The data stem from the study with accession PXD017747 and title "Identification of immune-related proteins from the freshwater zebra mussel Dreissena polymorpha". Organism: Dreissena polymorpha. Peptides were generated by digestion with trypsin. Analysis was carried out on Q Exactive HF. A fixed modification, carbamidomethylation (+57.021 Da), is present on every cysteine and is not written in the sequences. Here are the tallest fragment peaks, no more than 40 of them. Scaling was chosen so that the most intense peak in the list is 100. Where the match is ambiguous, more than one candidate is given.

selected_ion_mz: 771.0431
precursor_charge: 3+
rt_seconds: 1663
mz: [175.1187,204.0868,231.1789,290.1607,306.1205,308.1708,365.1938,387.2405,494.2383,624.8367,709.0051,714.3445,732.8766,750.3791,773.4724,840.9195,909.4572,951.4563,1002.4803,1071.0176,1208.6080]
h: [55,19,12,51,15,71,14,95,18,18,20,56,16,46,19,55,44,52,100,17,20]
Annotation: [(175.1187, "y1 +R"), (773.4724, "y6"), (387.2405, "y6++"), (624.8367, "y11++"), (732.8766, "y13++ +SE"), (840.9195, "y15++ +SE"), (909.4572, "y16++ +H"), (1002.4803, "y18++ +GE"), (1071.0176, "y19++ +H"), (714.3445, "y19+++"), (308.1708, "b3 +GIH"), (365.1938, "b4 +G"), (494.2383, "b5 +E"), (290.1607, "b3-H2O")]
Best match: GIHGEHSESEGGVFDLSNKRR
How sure: 0.90
Also possible: -
Mods: none
Calculated mass: 2310.1101 Da
Bond coverage: 9 of 20
From protein: Arginine kinase (DPMN_045310, A0A9D4I1A3)
Location: 715-735
Organism: Dreissena polymorpha
Order taken from the database: G1-I2, S7-E8, S9-E10, G11-D15, L16-R20